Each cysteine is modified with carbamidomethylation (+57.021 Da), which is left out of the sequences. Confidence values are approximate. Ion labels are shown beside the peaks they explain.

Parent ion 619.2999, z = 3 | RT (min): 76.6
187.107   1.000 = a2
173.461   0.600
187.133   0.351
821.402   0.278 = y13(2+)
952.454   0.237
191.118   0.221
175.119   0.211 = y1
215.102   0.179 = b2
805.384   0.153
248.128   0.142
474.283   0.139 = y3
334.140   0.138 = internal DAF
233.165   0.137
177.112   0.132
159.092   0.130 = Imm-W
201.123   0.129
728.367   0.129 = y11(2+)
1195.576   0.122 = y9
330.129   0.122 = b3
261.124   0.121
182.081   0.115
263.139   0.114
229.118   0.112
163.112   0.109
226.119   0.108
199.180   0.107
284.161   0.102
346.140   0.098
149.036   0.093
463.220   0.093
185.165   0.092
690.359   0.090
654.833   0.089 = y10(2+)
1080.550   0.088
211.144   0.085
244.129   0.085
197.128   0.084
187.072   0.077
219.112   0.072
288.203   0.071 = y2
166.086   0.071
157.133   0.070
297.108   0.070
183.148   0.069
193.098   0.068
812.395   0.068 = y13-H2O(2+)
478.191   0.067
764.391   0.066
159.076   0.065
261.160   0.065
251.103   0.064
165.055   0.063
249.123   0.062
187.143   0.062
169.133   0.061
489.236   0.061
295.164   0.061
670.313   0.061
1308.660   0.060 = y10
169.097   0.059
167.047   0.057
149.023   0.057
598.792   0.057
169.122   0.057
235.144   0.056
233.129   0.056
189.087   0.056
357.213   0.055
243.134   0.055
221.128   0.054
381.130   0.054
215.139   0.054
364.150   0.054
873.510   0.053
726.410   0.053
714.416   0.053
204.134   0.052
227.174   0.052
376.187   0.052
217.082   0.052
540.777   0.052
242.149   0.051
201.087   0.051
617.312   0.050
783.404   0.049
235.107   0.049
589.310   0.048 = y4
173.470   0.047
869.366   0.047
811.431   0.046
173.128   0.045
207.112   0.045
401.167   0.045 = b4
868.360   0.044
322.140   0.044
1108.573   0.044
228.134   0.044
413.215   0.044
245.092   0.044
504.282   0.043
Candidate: DVDAFLEKFDSDWLR
Confidence: confident, 99%
Error: -0.5 ppm | Matched intensity: 29% | Bond coverage: 9 of 14 | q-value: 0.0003 | Measured neutral mass: 1854.878 Da

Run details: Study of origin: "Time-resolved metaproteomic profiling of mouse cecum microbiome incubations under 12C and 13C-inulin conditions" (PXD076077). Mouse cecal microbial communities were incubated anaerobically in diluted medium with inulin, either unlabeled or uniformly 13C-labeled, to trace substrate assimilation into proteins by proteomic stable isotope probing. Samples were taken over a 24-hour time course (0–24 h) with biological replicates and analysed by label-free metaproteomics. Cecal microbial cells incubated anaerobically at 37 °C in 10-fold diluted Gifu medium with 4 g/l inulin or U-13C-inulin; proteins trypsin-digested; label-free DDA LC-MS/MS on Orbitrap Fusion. The enzyme used for digestion was trypsin. Mass spectrometer Orbitrap Fusion, fragmentation HCD.